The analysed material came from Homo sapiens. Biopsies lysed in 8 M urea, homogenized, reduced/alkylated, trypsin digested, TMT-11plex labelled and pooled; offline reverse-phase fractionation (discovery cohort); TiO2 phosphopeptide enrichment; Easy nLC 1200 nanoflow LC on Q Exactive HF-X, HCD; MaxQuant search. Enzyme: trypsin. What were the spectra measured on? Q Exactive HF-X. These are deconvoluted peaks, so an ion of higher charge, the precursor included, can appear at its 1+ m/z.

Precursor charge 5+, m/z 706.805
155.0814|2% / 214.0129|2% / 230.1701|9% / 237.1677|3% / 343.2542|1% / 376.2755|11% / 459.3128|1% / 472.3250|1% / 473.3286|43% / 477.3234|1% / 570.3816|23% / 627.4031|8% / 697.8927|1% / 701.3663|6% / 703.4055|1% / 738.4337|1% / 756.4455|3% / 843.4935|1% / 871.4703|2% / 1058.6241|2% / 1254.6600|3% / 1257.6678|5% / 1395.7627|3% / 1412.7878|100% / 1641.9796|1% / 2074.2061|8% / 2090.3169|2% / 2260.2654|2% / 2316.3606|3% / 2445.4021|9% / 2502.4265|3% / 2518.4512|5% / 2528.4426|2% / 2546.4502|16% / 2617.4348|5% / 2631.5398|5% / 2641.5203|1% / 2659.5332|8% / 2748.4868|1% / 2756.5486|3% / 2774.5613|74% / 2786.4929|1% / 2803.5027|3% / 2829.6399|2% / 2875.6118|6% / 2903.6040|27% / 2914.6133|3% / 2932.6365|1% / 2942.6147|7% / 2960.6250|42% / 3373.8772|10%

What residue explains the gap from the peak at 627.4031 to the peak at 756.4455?
The gap comes to 129.0424. The residue that fits is glutamate (E), residue mass 129.0426.

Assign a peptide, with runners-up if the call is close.
[+229.1629]-LNEDK[+229.1629]PK[+229.1629]ETK[+229.1629]SEETLDEGPPK[+229.1629] (confidence 99%)

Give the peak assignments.
2774.56 -> b16 | 473.33 -> y2 | 2960.63 -> b18 | 2903.60 -> b17 | 570.38 -> y3 | 2546.45 -> b14 | 376.28 -> y1 | 230.17 -> cleaved tag | 2445.40 -> b13 | 2659.53 -> b15 | 627.40 -> y4 | 2942.61 -> b18-18 | 2875.61 -> a17 | 701.37 -> b4 | 2631.54 -> a15 | 2518.45 -> a14 | 2756.55 -> b16-18 | 2316.36 -> b12 | 237.17 -> y2^2 | 756.45 -> y5 | 2528.44 -> b14-18 | 155.08 -> internal GP | 871.47 -> y6 | 1058.62 -> b5 | 2829.64 -> y17 | 738.43 -> y5-18 | 2932.64 -> a18 | 1641.98 -> b8 | 2641.52 -> b15-18 | 459.31 -> internal TK[+229.1629] | 343.25 -> b1 | 703.41 -> prec-17^5